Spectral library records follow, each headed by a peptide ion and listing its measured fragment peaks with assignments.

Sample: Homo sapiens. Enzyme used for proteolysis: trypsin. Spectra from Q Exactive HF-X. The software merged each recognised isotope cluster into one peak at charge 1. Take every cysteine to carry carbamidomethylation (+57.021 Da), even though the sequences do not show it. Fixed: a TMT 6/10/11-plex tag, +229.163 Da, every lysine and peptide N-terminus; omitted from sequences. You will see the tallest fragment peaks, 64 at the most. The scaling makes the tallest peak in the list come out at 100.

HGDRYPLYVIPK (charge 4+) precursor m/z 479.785
102.055;6%
110.071;10% [imm H]
112.087;4% [imm R-NH3]
120.081;35%
136.076;41% [imm Y]
157.098;5%
157.134;36%
158.093;4%
159.092;5%
173.150;4%
175.119;16%
185.129;13%
201.087;7%
214.816;4%
230.171;47% [tag ion]
231.098;4%
237.168;26% [y2++]
248.181;7%
259.093;4%
266.693;4%
314.171;5%
317.205;4%
329.755;4%
343.753;5%
375.273;3%
376.277;64% [y1+]
386.261;5%
386.297;4%
400.295;5%
405.246;8%
457.298;5%
466.313;13%
472.273;6%
473.330;100% [y2+]
489.361;17%
539.280;3% [b3+]
555.310;9%
560.398;8%
570.347;6%
573.320;7%
588.384;4%
619.350;7%
644.357;3%
678.352;3% [b4-NH3+]
695.379;8% [b4+]
713.380;10%
731.389;4%
831.458;4%
842.422;4%
858.445;6% [b5+]
1040.586;40% [a7+]
1054.620;12%
1068.582;50% [b7+]
1098.578;4%
1100.585;5%
1125.657;25%
1183.541;4%
1203.651;50% [a8+]
1231.646;58% [b8+]
1254.700;26%
1303.722;13%
1330.715;7% [b9+]
1760.135;12%
1916.252;9%
P(correct): 0.99

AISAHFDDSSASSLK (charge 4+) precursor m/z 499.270
102.055;3%
110.072;60% [imm H]
120.081;16% [imm F]
136.076;7%
147.077;3% [SS-CO internal]
156.077;2%
157.061;3% [SS-H2O internal]
173.129;11%
173.150;3%
175.072;3% [SS internal]
175.119;8%
224.140;3%
230.171;42% [tag ion]
232.139;3%
245.147;3%
245.184;2% [y2++]
248.181;7%
263.103;3% [FD internal]
301.209;8% [b1+]
331.255;2%
359.250;2% [y1-NH3+]
375.273;2%
376.277;100% [y1+]
378.130;2% [FDD internal]
386.261;3%
400.277;6%
414.292;7% [b2+]
463.309;6%
471.350;4% [y2-H2O+]
489.361;26% [y2+]
501.324;13% [b3+]
515.191;2% [HFDD internal]
534.347;3%
544.367;6% [a4+]
554.352;5% [b4-H2O+]
572.362;47% [b4+]
576.394;13% [y3+]
627.404;5%
663.426;5% [y4+]
681.426;15% [a5+]
685.502;3%
709.421;56% [b5+]
735.355;3%
801.525;8%
828.495;4% [a6+]
849.399;2%
856.490;8% [b6+]
971.517;32% [b7+]
997.556;16%
1039.651;3%
1068.533;2% [b8-H2O+]
1086.545;49% [b8+]
1145.581;5% [a9+]
1153.734;2%
1155.566;21% [b9-H2O+]
1173.577;13% [b9+]
1193.771;5%
1206.577;2%
1214.605;2%
1224.587;21%
1242.599;12% [b10-H2O+]
1260.608;3% [b10+]
1313.637;3% [b11-H2O+]
1837.162;8%
P(correct): 0.99

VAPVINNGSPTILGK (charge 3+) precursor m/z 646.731
102.055;13%
104.053;8%
110.072;32%
115.087;6%
120.081;32%
136.076;15%
158.093;7%
169.134;6%
171.113;10%
175.119;23%
181.098;17%
183.150;10%
187.072;6%
197.129;7%
199.108;22%
211.145;7%
217.134;6%
227.103;24%
230.171;100% [tag ion]
248.181;17%
255.146;32%
272.173;18%
294.182;8% [PTI-H2O internal]
298.123;7%
301.244;8% [a1+]
312.193;6% [PTI internal]
329.240;17% [b1+]
376.277;38% [y1+]
400.277;36% [b2+]
433.298;54% [y2+]
447.315;6%
459.314;14%
487.315;5%
516.294;50%
522.367;6%
523.313;5%
546.383;37% [y3+]
558.383;9%
568.403;10% [a4+]
596.399;51% [b4+]
615.362;21% [y10++]
630.403;8%
659.468;10% [y4+]
681.488;6% [a5+]
699.425;7%
709.484;20% [b5+]
717.436;17%
744.407;5%
744.515;8%
760.514;7% [y5+]
772.510;60%
841.459;20%
857.562;6% [y6+]
857.600;51%
858.565;7%
885.595;78%
982.647;13%
994.591;9% [b8+]
1067.736;13%
1095.732;44%
1226.769;8%
1341.800;27%
1876.129;6%
1939.187;7%
P(correct): 0.99

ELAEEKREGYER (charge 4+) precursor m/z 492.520
101.071;5%
102.055;17% [imm E]
110.072;33%
112.087;9% [imm R-NH3]
115.087;7%
116.071;5%
120.081;14%
136.076;7% [imm Y]
158.093;8% [y1-NH3+]
170.121;4%
173.150;5%
175.120;49% [y1+]
230.171;45% [tag ion]
239.115;4%
248.182;5%
255.146;5%
257.161;4%
267.110;16%
272.173;7%
274.188;11%
317.204;5%
339.235;5%
359.214;12% [b1+]
362.183;13%
367.230;7%
376.277;10%
380.194;11%
413.227;5%
421.256;4%
435.237;17%
445.263;12%
472.298;11% [b2+]
478.279;10%
524.248;9% [y4+]
525.299;5%
528.300;8%
543.336;11% [b3+]
593.306;5%
598.655;5%
647.317;7%
648.319;14%
653.290;6% [y5+]
672.378;8% [b4+]
732.393;5%
745.373;6%
802.390;4%
917.548;8%
1166.651;20% [y7+]
1296.697;8%
1319.815;33%
1475.651;4%
1476.938;53%
1608.841;4%
1609.863;7%
1636.917;12%
1653.827;14%
1765.961;10%
1794.925;8%
1810.945;71%
1813.196;5%
1968.067;100%
1968.315;9%
2304.286;10%
2304.432;6%
P(correct): 0.99